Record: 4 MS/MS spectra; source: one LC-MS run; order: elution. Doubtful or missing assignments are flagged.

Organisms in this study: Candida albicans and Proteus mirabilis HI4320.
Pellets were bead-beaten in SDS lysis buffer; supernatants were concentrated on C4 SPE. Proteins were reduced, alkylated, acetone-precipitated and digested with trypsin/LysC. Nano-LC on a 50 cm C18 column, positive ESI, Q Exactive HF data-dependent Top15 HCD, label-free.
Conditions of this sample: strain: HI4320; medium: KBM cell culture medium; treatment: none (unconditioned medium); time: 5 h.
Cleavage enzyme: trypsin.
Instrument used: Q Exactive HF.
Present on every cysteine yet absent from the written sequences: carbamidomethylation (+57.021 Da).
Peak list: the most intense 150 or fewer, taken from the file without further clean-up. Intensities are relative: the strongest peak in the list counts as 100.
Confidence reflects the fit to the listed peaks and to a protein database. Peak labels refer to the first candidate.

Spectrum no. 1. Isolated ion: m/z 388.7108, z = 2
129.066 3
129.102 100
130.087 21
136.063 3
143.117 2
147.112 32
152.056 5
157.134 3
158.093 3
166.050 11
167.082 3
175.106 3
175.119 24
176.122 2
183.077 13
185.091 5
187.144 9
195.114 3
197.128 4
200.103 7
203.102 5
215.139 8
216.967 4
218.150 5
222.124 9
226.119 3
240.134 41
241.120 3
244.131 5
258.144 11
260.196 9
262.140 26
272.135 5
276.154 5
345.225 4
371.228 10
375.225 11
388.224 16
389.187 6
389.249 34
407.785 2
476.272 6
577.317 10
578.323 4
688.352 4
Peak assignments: [(147.112, "y1"), (262.140, "y2"), (375.225, "y3"), (476.272, "y4"), (577.317, "y5"), (200.103, "b2"), (129.102, "y1-H2O"), (130.087, "y1-NH3"), (244.131, "y2-H2O"), (688.352, "y6-NH3"), (183.077, "b2-NH3"), (578.323, "y5 iso1")]
Possible sequences:
- AQTTLDK | 0.90
Backbone bonds with an ion: 5 of 6 | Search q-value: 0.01

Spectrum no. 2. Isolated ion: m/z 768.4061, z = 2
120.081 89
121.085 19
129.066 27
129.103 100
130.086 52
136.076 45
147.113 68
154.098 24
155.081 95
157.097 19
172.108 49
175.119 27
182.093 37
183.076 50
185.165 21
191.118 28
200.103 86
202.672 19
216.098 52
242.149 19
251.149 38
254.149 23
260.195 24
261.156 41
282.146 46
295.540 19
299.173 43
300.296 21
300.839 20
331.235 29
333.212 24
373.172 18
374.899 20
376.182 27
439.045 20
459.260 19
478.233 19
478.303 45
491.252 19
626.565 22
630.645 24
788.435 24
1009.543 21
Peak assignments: -
Possible sequences: unidentified

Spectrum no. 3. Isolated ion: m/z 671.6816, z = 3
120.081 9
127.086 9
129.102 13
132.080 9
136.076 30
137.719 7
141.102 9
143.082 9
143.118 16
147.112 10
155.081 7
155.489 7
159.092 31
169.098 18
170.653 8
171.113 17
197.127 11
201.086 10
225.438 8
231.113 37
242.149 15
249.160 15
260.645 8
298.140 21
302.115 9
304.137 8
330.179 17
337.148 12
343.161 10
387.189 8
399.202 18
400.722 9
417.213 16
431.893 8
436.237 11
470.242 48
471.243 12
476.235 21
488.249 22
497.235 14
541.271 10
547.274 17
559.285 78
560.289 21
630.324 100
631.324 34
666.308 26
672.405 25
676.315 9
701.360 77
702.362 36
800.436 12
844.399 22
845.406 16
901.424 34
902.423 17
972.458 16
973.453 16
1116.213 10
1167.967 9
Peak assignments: -
Possible sequences: no peptide assigned

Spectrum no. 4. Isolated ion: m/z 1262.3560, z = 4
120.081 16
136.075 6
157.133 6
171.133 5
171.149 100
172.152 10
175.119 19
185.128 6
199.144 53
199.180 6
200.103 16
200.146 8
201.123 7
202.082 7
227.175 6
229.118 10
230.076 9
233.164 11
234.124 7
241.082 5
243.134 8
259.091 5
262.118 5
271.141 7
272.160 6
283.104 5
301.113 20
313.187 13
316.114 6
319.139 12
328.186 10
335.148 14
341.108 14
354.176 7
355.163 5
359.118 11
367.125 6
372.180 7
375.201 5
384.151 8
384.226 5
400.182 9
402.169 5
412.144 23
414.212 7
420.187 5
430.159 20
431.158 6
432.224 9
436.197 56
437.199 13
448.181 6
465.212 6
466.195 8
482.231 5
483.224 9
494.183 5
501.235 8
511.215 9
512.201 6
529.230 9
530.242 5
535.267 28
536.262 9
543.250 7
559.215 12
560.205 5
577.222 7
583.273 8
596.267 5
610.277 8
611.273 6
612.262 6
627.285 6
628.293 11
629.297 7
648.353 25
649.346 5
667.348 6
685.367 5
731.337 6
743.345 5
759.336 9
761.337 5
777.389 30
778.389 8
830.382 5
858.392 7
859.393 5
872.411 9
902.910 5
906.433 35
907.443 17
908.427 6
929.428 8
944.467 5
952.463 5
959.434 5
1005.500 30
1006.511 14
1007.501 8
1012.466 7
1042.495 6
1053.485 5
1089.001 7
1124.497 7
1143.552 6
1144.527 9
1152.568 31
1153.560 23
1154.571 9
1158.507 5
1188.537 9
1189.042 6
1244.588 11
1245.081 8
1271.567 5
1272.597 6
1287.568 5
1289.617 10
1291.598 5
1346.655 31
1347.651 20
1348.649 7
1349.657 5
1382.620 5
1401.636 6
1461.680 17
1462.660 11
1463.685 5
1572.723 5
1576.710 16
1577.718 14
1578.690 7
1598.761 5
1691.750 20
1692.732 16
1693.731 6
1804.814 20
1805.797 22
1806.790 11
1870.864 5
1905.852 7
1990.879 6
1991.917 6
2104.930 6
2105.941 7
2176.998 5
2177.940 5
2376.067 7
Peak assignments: -
Possible sequences: unidentified